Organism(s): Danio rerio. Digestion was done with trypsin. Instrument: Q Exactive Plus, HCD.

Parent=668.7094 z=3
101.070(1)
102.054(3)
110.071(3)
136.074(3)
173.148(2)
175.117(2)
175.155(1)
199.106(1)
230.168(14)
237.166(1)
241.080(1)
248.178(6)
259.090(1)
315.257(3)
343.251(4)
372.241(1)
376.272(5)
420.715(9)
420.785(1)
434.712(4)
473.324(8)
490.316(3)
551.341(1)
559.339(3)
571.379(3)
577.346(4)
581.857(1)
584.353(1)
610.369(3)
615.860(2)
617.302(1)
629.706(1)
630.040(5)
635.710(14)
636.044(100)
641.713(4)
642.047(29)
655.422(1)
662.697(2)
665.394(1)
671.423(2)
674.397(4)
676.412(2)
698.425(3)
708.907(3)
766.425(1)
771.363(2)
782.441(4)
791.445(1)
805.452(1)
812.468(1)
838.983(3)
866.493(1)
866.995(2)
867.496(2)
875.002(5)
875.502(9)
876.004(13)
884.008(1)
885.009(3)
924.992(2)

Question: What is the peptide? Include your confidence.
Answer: (+229.16)-LFS(+79.97)QGK(+229.16)EVSNK(+229.16)
P(correct): 0.99

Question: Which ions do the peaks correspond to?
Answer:
| m/z | ion |
|---|---|
| 101.070 | imm Q |
| 102.054 | imm E |
| 230.168 | tag ion |
| 315.257 | a1+ |
| 343.251 | b1+ |
| 376.272 | y1+ |
| 490.316 | b2+ |
| 551.341 | b6-H3PO4++ |
| 559.339 | b3-H3PO4+ |
| 577.346 | y3+ |
| 581.857 | y6++ |
| 610.369 | y7++ |
| 615.860 | b7-H3PO4++ |
| 636.044 | parent-H3PO4+++ |
| 662.697 | parent-H2O+++ |
| 665.394 | b8-H3PO4++ |
| 674.397 | y8++ |
| 676.412 | y4+ |
| 708.907 | b9-H3PO4++ |
| 782.441 | y10-H3PO4++ |
| 805.452 | y5+ |

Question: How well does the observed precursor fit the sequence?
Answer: The calculated m/z equals 668.7093; accordingly, the error equals +0.1 ppm.

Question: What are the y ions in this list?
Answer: y1, y3, y4, y5, y6, y7 and y8.

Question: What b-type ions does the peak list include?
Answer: b1 and b2.

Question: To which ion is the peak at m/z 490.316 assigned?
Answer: m/z 490.316 is b2+: the first 2 residues (LF), charge 1+.